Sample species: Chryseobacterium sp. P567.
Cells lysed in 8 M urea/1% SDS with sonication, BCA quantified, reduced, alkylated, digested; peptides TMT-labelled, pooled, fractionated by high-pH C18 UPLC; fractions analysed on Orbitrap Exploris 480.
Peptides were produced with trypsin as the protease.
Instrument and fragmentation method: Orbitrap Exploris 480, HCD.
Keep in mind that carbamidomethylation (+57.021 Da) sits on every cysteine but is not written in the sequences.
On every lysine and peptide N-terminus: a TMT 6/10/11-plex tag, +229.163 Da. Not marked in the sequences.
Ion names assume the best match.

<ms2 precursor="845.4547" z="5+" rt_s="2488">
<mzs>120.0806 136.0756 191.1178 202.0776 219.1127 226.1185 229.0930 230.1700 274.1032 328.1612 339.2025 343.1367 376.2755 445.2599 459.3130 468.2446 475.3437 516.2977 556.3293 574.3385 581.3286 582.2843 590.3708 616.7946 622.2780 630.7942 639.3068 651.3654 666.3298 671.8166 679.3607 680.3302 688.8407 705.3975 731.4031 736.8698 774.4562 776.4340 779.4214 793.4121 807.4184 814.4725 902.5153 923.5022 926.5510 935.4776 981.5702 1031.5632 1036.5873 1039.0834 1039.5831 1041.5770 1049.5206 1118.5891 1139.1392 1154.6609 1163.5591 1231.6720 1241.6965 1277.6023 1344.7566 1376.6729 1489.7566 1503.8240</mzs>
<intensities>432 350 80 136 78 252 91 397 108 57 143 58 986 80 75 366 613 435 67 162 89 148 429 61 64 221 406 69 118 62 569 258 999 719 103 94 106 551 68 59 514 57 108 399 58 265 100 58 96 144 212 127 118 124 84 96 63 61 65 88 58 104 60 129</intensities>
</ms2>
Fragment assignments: y1 +K 376.28, y2 +V 475.34, y3 +D 590.37, y4 +D 705.40, y5 +A 776.43, y6 +F 923.50, y7 +I 1036.59, y11 1503.82, y13++ +TK 981.57, y14++ +D 1039.08, y16++ +SI 1139.14, b2 +TN 445.26, b3 +A 516.30, b4 +Y 679.36, b5 +Q 807.42, b6 +Q 935.48, b7 +N 1049.52, b8 +N 1163.56, b9 +N 1277.60, b10 +V 1376.67, b11 +L 1489.76, a4 651.37, a5 779.42, internal FA-CO 191.12, internal FA 219.11, internal PQ 226.12, internal NN 229.09, internal SEG 274.10, internal NNV 328.16, internal PQL 339.20, internal NNN 343.14, internal TK 459.31, internal PQLE 468.24, internal DTK-H2O 556.33, internal DTK 574.34, internal PQLEI 581.33, imm(F) 120.08, imm(Y) 136.08, intact tag 230.17, y14++ isotope 1039.58
First choice: TNAYQQNNNVLLSEGASIDTKPQLEIFADDVK, 99%
Modifications: only the fixed ones
Formula: C177[13C]12H303N44[15N]3O61
Calculated mass: 4222.2366 Da
Cleavages seen: 21 of 31
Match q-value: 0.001
Observed mass: 4222.237 Da
Order not fixed by the main ion series: T1-N2, L12-A16, S17-I18, T20-K21, P22-E25